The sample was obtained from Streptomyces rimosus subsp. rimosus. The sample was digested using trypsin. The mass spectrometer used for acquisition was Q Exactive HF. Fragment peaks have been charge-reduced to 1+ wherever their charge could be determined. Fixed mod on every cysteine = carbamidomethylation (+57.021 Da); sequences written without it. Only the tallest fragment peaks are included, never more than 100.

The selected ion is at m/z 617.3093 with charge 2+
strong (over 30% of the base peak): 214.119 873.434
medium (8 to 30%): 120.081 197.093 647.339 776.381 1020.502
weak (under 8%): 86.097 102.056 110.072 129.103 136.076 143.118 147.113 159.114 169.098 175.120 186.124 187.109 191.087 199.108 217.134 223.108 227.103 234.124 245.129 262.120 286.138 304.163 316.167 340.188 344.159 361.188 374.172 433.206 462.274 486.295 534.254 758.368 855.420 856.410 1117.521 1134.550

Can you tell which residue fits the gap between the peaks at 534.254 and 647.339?
Gap 113.085: leucine or isoleucine (L/I), residue mass 113.084.

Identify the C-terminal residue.
Arginine (R).

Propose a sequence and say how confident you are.
VNFPELTEER (confident)

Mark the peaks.
175.120 -> y(1); 304.163 -> y(2); 433.206 -> y(3); 534.254 -> y(4); 647.339 -> y(5); 776.381 -> y(6); 873.434 -> y(7); 1020.502 -> y(8); 1134.550 -> y(9); 214.119 -> b(2); 361.188 -> b(3); 758.368 -> y(6)-H2O; 855.420 -> y(7)-H2O; 856.410 -> y(7)-NH3; 1117.521 -> y(9)-NH3; 197.093 -> b(2)-NH3; 344.159 -> b(3)-NH3; 186.124 -> a(2); 199.108 -> internal PE-CO; 217.134 -> internal FP-CO; 227.103 -> internal PE; 234.124 -> internal NF-CO; 245.129 -> internal FP; 262.120 -> internal NF; 340.188 -> internal PEL; 374.172 -> internal FPE; 86.097 -> imm. L/I; 102.056 -> imm. E; 120.081 -> imm. F

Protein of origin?
Ribosome-recycling factor (frr, A0ABY3YX93), residues 100 to 109.